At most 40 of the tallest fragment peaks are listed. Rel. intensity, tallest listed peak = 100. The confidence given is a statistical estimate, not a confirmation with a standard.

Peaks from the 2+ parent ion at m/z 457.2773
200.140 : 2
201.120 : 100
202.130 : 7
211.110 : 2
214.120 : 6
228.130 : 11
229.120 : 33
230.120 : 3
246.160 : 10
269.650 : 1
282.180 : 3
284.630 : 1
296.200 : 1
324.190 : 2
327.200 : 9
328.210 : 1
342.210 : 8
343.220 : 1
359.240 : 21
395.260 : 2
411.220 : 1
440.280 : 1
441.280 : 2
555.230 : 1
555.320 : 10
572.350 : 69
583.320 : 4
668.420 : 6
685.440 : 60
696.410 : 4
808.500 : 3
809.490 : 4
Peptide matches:
1) DLLNVLAR: good
Molecular formula: C40H72N12O12
Mass error: +0.9 ppm
Explained intensity: 85%
Cleavages seen: 4 of 7
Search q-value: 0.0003
Source protein: PAT complex subunit CCDC47 (Ccdc47, Q5U2X6)
Taxon: Rattus norvegicus
Neutral mass: 912.540 Da
Cleavage: one end was not made by the enzyme
What each peak is: 246.160: y2 | 359.240: y3 | 572.350: y5 | 685.440: y6 | 343.220: y6²⁺ | 229.120: b2 | 555.320: b5 | 342.210: y3-NH3 | 441.280: y4-NH3 | 668.420: y6-NH3 | 211.110: b2-H2O | 324.190: b3-H2O | 201.120: a2 | 214.120: internal NV

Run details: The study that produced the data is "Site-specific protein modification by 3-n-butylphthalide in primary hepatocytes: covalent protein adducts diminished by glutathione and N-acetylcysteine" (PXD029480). Organism(s): Rattus norvegicus. The protein sample was treated with trypsin for digestion. Acquired on Q Exactive HF-X.